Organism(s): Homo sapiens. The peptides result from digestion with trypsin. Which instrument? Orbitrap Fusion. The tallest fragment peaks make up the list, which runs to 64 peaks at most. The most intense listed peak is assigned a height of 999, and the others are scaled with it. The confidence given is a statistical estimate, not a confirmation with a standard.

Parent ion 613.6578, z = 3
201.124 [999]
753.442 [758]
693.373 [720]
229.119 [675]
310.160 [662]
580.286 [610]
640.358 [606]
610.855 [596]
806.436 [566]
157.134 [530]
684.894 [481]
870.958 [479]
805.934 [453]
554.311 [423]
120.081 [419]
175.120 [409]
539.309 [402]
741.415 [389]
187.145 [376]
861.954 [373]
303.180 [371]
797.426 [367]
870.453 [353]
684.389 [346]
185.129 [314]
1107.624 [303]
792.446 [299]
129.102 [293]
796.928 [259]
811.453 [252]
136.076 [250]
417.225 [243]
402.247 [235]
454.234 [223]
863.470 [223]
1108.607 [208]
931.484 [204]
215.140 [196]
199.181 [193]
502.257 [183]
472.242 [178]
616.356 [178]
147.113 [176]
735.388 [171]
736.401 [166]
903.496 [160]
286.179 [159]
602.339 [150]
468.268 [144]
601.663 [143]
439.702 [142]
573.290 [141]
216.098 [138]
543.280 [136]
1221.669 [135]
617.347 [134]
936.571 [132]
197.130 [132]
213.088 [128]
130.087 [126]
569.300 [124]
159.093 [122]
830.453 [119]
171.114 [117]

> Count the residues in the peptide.
It contains 13 residues.

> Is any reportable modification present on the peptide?
Yes; biotinylation on K7.

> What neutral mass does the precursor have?
In daltons, 1837.952, from (m/z − 1.00728) × 3.

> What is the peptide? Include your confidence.
1. VEENFLK(+226.08)LTHVQR (90%)

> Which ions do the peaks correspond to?
120.081 imm(F); 175.120 y1; 187.145 internal-LT-CO; 197.130 internal-LT-H2O; 201.124 a2; 215.140 internal-LT; 229.119 b2; 303.180 y2; 402.247 y3; 468.268 internal-LK(+226.08); 539.309 y4; 554.311 y7++; 602.339 y8-NH3++; 610.855 y8++; 640.358 y5; 684.389 y9++; 684.894 y9++ 13C; 741.415 y10++; 753.442 y6; 796.928 y11-H2O++; 797.426 y11-NH3++; 805.934 y11++; 806.436 y11++ 13C; 870.453 y12++; 870.958 y12++ 13C; 1107.624 y7